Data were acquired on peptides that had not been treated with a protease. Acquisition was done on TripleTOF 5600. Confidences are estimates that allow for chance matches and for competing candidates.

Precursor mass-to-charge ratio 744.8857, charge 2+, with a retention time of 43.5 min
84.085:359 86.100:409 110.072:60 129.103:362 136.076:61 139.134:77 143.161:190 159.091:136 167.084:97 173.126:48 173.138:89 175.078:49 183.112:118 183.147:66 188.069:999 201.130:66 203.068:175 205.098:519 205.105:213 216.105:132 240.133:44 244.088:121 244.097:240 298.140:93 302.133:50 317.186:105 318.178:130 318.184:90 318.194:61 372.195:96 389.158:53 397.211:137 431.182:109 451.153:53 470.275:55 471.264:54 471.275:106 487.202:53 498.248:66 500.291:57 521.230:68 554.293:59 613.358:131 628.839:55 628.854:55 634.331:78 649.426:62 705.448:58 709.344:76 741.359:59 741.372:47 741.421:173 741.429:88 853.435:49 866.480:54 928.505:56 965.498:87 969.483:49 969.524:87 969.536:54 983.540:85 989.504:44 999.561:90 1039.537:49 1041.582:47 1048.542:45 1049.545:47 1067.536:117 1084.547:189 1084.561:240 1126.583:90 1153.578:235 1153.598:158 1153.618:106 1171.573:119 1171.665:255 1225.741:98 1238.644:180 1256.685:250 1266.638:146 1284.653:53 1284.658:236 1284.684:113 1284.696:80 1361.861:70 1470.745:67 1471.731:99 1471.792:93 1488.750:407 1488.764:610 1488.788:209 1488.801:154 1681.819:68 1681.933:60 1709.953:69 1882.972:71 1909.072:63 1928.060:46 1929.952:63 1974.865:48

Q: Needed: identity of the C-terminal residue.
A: W, that is, tryptophan.

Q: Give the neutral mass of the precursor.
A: Applying (m/z − 1.00728) × 2 yields 1487.757 Da.

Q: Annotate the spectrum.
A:
mz,ion
159.091,imm(W)
205.098,y1
244.097,b2
318.184,y2
372.195,b3
500.291,b4
613.358,b5
634.331,b11-NH3++
741.429,b6
853.435,b7-NH3
969.536,b8
989.504,y8
1067.536,b9-NH3
1084.561,b9
1153.578,b10-H2O
1171.573,b10
1256.685,a11
1284.684,b11

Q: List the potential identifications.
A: NEKKLQEVDSLW - 99%

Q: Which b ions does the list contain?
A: b2, b3, b4, b5, b6, b8, b9, b10 and b11.

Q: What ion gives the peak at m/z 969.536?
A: Peak at m/z 969.536, assigned b8: the first 8 residues (NEKKLQEV), charge 1+.

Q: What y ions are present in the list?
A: y1, y2 and y8.